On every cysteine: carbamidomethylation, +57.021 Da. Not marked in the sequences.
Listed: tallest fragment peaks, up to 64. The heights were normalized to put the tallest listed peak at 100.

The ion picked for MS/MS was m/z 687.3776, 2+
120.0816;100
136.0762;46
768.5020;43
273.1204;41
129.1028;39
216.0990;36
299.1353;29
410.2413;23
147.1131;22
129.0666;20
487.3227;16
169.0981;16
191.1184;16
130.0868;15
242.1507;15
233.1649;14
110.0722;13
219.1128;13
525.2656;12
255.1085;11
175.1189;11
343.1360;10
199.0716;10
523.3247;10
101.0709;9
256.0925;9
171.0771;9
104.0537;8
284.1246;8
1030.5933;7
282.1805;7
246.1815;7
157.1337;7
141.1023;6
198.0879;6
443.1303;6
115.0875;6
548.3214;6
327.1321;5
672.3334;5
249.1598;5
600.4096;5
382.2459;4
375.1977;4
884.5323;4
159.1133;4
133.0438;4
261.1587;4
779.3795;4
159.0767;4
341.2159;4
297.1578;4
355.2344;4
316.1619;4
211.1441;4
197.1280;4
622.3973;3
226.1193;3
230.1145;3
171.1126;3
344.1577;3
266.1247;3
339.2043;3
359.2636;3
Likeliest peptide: TNGAFDPAIGAIVK [0.99]
Modified residues: none
Elemental formula: C62H100N16O19
Mass error: +4.1 ppm
Explained intensity: 68%
Protein: FAD:protein FMN transferase (apbE, A0A0B7GS75)
Observed mass: 1372.741 Da
Peak identities: [(147.11, "y1"), (246.18, "y2"), (359.26, "y3"), (487.32, "y5"), (600.41, "y6"), (768.50, "y8"), (1030.59, "y10"), (216.10, "b2"), (273.12, "b3"), (344.16, "b4"), (129.10, "y1-H2O"), (130.09, "y1-NH3"), (198.09, "b2-H2O"), (199.07, "b2-NH3"), (255.11, "b3-H2O"), (256.09, "b3-NH3"), (327.13, "b4-NH3"), (316.16, "a4"), (101.07, "internal GA-CO"), (129.07, "internal GA"), (141.10, "internal PA-CO"), (169.10, "internal PA"), (171.11, "internal IG"), (191.12, "internal AF-CO"), (219.11, "internal AF"), (242.15, "internal AIG"), (282.18, "internal PAI"), (284.12, "internal DPA"), (339.20, "internal PAIG"), (355.23, "internal IGAI"), (410.24, "internal PAIGA"), (523.32, "internal PAIGAI"), (120.08, "immonium F")]

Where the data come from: Experimental condition: material: cell pellet. Cleaved with trypsin. Instrument = Q Exactive.